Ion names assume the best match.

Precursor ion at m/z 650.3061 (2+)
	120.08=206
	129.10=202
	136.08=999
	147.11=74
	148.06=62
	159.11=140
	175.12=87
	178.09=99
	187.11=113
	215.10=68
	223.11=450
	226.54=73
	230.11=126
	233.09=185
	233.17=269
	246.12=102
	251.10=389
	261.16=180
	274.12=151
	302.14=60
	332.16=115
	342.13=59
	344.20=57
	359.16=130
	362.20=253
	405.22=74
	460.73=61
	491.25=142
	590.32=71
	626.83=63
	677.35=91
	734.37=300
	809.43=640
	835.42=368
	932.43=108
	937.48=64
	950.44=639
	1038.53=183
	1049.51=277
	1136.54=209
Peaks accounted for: 147.11 is y1, 362.20 is y3, 491.25 is y4, 590.32 is y5, 677.35 is y6, 734.37 is y7, 835.42 is y8, 950.44 is y9, 1049.51 is y10, 1136.54 is y11, 251.10 is b2, 129.10 is y1-18, 932.43 is y9-18, 233.09 is b2-18, 332.16 is b3-18, 223.11 is a2, 159.11 is internal SV-28, 187.11 is internal SV, 215.10 is internal VD, 302.14 is internal SVD, 136.08 is imm. Y
Candidates:
1) YSVDTGSVESQK, 99%
Molecular formula: C54H86N14O23; Calculated mass: 1298.5990 Da; Intensity explained: 66%; Cleavages seen: 10 of 11; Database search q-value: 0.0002; Protein: Oligoendopeptidase F (Ferpe_1520, H9UDJ5); Taxon: Fervidobacterium pennivorans; Residues whose order the peaks leave open: S10-Q11

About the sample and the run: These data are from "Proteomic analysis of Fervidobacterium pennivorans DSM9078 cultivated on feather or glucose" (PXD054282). The sample originates from Fervidobacterium pennivorans DSM 9078. Experimental condition: strain: DSM 9078; genome: CP003260. Proteolytic enzyme: trypsin. The experiment used Orbitrap Exploris 480 as its mass spectrometer.